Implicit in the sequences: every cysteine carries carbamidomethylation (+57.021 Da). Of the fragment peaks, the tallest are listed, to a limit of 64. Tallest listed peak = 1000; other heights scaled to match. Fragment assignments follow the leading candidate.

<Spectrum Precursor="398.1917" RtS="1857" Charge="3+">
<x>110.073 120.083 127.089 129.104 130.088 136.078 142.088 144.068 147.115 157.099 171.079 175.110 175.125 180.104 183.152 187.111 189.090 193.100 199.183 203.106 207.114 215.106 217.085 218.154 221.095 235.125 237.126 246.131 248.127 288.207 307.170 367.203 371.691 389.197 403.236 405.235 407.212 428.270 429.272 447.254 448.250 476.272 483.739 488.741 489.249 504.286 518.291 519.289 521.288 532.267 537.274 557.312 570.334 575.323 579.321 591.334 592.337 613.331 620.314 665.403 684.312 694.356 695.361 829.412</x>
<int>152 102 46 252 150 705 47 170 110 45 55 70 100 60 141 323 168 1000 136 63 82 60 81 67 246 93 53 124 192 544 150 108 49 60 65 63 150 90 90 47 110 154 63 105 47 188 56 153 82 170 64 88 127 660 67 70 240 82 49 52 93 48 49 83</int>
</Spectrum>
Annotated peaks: y1 = 175.125, y3 = 405.235, y4 = 476.272, y5 = 613.331, y5++ = 307.170, y6++ = 371.691, y7++ = 407.212, y8++ = 488.741, b2 = 217.085, a2 = 189.090, imm. H = 110.073, imm. Y = 136.078
Plausible peptides:
1. DTYAEHAVMR (99%)
PTMs: none | Chemical formula: C50H77N15O17S | Calculated mass: 1191.5343 Da | Matched intensity: 21% | Bond coverage: 7 of 9

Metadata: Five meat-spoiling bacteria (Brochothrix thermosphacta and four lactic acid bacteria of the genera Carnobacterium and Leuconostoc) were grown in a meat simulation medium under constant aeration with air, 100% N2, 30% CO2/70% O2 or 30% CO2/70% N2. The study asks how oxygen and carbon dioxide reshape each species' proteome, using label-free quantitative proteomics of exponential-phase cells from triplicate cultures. The sample: material: bacterial cells; medium: meat simulation medium; time: exponential growth phase. Proteolytic enzyme: trypsin. Instrument: Q Exactive HF-X; fragmentation: HCD.